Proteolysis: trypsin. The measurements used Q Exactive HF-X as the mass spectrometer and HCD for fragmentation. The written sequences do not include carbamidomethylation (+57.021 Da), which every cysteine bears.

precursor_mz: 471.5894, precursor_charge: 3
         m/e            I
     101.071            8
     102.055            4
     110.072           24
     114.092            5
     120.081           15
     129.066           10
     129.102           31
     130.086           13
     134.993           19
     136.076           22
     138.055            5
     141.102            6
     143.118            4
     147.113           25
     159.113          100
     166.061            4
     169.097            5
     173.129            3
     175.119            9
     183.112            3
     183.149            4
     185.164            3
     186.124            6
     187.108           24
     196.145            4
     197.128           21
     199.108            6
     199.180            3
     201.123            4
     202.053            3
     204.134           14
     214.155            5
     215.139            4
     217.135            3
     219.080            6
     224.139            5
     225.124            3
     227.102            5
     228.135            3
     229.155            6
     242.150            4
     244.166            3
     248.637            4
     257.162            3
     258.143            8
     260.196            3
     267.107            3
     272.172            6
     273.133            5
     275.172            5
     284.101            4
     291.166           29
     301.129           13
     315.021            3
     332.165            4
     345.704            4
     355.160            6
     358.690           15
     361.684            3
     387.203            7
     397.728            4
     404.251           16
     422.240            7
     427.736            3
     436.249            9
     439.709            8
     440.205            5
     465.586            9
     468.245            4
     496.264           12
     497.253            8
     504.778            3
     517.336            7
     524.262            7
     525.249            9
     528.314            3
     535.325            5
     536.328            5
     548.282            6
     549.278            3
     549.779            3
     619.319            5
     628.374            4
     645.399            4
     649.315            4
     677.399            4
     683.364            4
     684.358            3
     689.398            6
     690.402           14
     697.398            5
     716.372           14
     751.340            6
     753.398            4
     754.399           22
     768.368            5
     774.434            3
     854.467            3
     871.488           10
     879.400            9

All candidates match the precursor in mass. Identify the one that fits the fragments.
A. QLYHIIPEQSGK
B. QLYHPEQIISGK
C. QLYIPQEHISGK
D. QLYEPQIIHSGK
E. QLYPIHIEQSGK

B fits best.

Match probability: 99%
Annotated peaks: 129.10: y1-H2O; 291.17: y3; 147.11: y1; 187.11: y2-NH3; 110.07: immonium H; 136.08: immonium Y; 404.25: y4; 204.13: y2; 130.09: y1-NH3; 496.26: y9-NH3²⁺; 871.49: y8; 436.25: y8²⁺; 525.25: b4-NH3; 465.59: parent-H2O³⁺; 879.40: b7-NH3; 101.07: a1; 439.71: b7-H2O²⁺; 387.20: b3-H2O; 524.26: b4-H2O; 517.34: y5; 355.16: int(PEQ); 751.34: b6-NH3; 186.12: y2-H2O; 214.16: a2; 224.14: b2-H2O; 440.21: b7-NH3²⁺; 768.37: b6; 645.40: y6; 242.15: b2; 468.25: int(PEQI); 102.06: immonium E; 225.12: b2-NH3; 774.43: y7; 427.74: y8-NH3²⁺; 504.78: y9²⁺; 854.47: y8-NH3
Likely co-fragmented peptide: SVAM[Oxidation]IFQK [z=2] - 258.14: b3; 275.17: y2; 422.24: y3; 535.33: y4; 753.40: y6